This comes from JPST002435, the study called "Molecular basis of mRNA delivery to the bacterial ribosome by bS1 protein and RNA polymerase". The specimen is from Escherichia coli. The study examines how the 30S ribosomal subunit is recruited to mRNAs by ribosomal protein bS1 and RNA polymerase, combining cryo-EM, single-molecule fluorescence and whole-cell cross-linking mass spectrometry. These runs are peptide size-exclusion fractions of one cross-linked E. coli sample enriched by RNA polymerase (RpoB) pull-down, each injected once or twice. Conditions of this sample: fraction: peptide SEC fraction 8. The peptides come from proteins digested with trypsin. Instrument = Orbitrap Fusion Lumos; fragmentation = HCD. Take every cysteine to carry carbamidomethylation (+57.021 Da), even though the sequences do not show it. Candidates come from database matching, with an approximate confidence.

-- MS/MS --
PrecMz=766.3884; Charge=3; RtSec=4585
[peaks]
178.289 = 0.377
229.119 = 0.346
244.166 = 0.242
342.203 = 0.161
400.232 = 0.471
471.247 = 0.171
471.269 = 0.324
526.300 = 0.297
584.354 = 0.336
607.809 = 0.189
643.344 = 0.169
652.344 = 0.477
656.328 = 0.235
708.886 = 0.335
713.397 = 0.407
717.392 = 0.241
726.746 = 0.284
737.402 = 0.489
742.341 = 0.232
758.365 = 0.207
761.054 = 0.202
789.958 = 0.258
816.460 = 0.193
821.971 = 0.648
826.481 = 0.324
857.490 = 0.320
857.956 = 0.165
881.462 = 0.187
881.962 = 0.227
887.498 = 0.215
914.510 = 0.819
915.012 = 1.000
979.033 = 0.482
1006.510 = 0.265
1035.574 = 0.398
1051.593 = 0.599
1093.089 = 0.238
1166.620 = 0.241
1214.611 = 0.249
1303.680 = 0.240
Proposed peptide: not identified
Observed mass: 2296.143 Da